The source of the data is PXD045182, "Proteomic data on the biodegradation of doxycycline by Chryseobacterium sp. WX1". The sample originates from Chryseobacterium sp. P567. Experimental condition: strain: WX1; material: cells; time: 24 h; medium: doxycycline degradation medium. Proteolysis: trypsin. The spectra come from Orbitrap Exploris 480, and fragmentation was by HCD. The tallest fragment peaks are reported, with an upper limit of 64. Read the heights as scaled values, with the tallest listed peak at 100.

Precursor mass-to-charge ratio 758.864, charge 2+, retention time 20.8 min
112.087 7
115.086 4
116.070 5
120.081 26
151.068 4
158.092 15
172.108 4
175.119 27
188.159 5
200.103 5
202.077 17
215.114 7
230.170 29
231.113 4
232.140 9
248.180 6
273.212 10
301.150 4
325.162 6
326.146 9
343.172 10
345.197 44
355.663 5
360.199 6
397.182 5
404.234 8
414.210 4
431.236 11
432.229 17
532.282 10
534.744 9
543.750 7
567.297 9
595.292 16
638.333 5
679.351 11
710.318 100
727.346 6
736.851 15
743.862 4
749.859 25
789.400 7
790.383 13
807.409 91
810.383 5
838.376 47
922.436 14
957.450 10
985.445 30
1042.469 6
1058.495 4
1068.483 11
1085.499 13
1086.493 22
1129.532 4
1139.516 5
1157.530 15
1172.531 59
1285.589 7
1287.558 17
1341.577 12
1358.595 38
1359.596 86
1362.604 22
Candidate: (+229.16)-DSYDQFTAQGR
Probability correct: 99%
Calculated monoisotopic mass: 1515.7157 Da
Explained intensity: 72%
Backbone bonds with an ion: 10 of 10
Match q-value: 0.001
Source protein: GatB/YqeY domain-containing protein (EU348_19545, A0A411DSA0)
Position in protein: 63-73
Neutral mass: 1515.713 Da
Stretches of unproven order: none
Labelled peaks: 710.318 -> b4 | 807.409 -> y7 | 1172.531 -> y10 | 838.376 -> b5 | 345.197 -> b1 | 985.445 -> b6 | 230.170 -> intact tag | 175.119 -> y1 | 120.081 -> imm F | 749.859 -> p-H2O²⁺ | 1086.493 -> b7 | 432.229 -> b2 | 595.292 -> b3 | 1157.530 -> b8 | 158.092 -> y1-NH3 | 922.436 -> y8 | 1085.499 -> y9 | 790.383 -> y7-NH3 | 679.351 -> y6 | 1068.483 -> b7-H2O | 431.236 -> y4 | 957.450 -> a6 | 532.282 -> y5 | 343.172 -> y3-NH3 | 534.744 -> y9-NH3²⁺ | 567.297 -> a3 | 232.140 -> y2 | 404.234 -> a2 | 112.087 -> imm R-NH3 | 789.400 -> y7-H2O | 215.114 -> y2-NH3 | 1285.589 -> b9 | 360.199 -> y3 | 810.383 -> a5 | 1139.516 -> b8-H2O | 200.103 -> internal AQ | 414.210 -> y4-NH3 | 1129.532 -> a8 | 301.150 -> internal TAQ | 172.108 -> internal AQ-CO | 1058.495 -> a7